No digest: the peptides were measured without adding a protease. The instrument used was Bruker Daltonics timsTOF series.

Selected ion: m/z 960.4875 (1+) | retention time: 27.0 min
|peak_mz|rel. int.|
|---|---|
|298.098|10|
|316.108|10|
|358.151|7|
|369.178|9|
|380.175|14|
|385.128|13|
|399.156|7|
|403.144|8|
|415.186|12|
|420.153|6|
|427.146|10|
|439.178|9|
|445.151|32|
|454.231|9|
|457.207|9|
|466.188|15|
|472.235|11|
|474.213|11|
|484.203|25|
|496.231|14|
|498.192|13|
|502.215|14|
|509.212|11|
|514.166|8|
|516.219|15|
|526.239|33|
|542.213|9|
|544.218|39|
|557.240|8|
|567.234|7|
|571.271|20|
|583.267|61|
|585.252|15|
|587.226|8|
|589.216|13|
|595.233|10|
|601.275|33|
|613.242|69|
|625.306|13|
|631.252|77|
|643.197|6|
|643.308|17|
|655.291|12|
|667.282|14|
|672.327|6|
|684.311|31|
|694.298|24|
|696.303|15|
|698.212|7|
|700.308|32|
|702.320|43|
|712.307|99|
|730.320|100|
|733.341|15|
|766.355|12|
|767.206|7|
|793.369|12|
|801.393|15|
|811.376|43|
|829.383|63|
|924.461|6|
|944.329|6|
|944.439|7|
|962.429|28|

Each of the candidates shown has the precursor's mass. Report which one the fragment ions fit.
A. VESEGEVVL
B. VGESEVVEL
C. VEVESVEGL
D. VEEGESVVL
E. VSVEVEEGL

VEEGESVVL, labeled D.

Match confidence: 99%
Identified fragments:
298.098: internal-EEG-H2O
316.108: internal-EEG
358.151: b3
403.144: internal-EGES
415.186: b4
445.151: internal-EEGE
516.219: a5
544.218: b5
613.242: b6-H2O
631.252: b6
702.320: a7
712.307: b7-H2O
730.320: b7
801.393: a8
811.376: b8-H2O
829.383: b8